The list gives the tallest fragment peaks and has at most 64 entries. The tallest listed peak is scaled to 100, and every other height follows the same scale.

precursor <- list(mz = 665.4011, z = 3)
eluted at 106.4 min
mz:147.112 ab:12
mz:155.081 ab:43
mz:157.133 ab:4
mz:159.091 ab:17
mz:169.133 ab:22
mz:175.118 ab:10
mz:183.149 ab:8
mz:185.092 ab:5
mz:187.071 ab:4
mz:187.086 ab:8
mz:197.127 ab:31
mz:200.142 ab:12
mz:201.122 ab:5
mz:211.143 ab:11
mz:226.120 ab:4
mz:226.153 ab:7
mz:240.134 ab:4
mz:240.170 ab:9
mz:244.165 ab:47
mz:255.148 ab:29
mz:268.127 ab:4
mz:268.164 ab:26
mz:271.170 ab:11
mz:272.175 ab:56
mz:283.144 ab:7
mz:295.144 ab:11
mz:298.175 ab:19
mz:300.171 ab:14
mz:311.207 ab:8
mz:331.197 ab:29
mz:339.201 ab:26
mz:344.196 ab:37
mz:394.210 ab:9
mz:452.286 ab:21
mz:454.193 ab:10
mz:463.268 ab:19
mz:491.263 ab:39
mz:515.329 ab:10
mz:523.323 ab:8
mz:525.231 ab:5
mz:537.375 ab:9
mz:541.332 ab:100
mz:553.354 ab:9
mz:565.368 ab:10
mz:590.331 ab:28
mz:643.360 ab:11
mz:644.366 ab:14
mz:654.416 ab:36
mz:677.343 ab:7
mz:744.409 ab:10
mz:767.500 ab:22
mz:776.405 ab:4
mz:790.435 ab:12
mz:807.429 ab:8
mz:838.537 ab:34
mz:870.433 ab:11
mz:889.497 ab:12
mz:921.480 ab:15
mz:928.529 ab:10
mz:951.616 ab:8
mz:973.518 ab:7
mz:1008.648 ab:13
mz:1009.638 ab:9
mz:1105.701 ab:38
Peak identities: 147.112 = y1 +K, 244.165 = y2 +P, 331.197 = y3 +S, 541.332 = y5 +PL, 271.170 = y5^2, 654.416 = y6 +L, 767.500 = y7 +L, 838.537 = y8 +A, 951.616 = y9 +L, 1008.648 = y10 +G, 1105.701 = y11 +P, 553.354 = y11^2, 300.171 = b2 +WL, 643.360 = b5 +PVF, 790.435 = b6 +F, 889.497 = b7 +V, 226.153 = y2-18, 523.323 = y5-18, 272.175 = a2, 155.081 = PG internal, 169.133 = PV-28 internal, 183.149 = LP-28 internal, 185.092 = SP internal, 197.127 = PV internal, 201.122 = LS internal, 211.143 = LP internal, 268.164 = PGL internal, 295.144 = FF internal, 298.175 = PLS internal, 339.201 = PGLA internal, 344.196 = PVF internal, 394.210 = VFF internal, 452.286 = PGLAL internal, 491.263 = PVFF internal, 565.368 = PGLALL internal, 590.331 = PVFFV internal, 159.091 = imm W
Candidate: WLPVFFVPGLALLPLSPK
Certainty: almost certain, 99%
Other candidates: n/a
Modified residues: none
Elemental formula: C103H156N20O20
Calculated monoisotopic mass: 1993.1805 Da
Precursor mass error: +0.5 ppm
Explained intensity: 77%
Bond coverage: 13 of 17
Source protein: Uncharacterized protein (PTTT1_LOCUS11904, A0A8J9X2R6)
Order taken from the database: W1-L2, P3-F5, P14-L15

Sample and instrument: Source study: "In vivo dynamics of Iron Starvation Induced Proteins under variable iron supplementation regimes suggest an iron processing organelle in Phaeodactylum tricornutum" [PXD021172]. The analysed material came from Phaeodactylum tricornutum. Experimental condition: material: cells. Proteins were cut into peptides with trypsin. Instrument used: Q Exactive Plus.